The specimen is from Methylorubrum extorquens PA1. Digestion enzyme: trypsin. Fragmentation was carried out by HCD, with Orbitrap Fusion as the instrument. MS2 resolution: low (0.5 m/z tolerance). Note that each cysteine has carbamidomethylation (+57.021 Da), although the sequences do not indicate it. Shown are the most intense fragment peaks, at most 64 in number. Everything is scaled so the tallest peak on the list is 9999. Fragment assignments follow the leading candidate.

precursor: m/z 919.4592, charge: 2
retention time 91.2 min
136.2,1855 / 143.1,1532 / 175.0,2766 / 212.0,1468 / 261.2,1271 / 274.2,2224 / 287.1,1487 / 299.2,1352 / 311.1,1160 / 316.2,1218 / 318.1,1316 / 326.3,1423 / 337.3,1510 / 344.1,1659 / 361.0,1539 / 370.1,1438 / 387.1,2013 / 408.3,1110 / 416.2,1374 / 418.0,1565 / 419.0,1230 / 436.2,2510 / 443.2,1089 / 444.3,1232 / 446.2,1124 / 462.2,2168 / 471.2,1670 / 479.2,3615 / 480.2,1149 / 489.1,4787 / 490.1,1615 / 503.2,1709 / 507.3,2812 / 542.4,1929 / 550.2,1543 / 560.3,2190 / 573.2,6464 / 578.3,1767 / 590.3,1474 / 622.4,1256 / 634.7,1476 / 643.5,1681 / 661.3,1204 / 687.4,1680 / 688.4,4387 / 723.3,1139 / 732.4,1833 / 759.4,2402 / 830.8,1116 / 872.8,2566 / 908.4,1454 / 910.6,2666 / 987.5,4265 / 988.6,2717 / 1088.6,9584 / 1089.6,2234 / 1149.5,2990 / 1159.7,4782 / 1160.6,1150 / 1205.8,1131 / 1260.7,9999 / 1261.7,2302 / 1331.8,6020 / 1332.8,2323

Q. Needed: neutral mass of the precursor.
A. Neutral mass: 1836.904 Da; formula: (m/z − 1.00728) × 2.

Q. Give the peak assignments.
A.
175.0  y(1) +R
274.2  y(2) +V
387.1  y(3) +L
573.2  y(4) +W
688.4  y(5) +D
759.4  y(6) +A
987.5  y(8) +DL
1088.6  y(9) +T
1159.7  y(10) +A
1260.7  y(11) +T
1331.8  y(12) +A
143.1  b(2) +AA
287.1  b(4) +GS
344.1  b(5) +G
507.3  b(6) +Y
578.3  b(7) +A
326.3  b(5)-H2O
489.1  b(6)-H2O
560.3  b(7)-H2O
661.3  b(8)-H2O
732.4  b(9)-H2O
316.2  a(5)
479.2  a(6)
550.2  a(7)
910.6  precursor-H2O++
136.2  Y immonium
490.1  b(6)-H2O isotope
988.6  y(8) isotope
1089.6  y(9) isotope
1160.6  y(10) isotope
1261.7  y(11) isotope
1332.8  y(12) isotope

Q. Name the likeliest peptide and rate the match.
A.
- AAGSGYATATDLADWLVR: 99%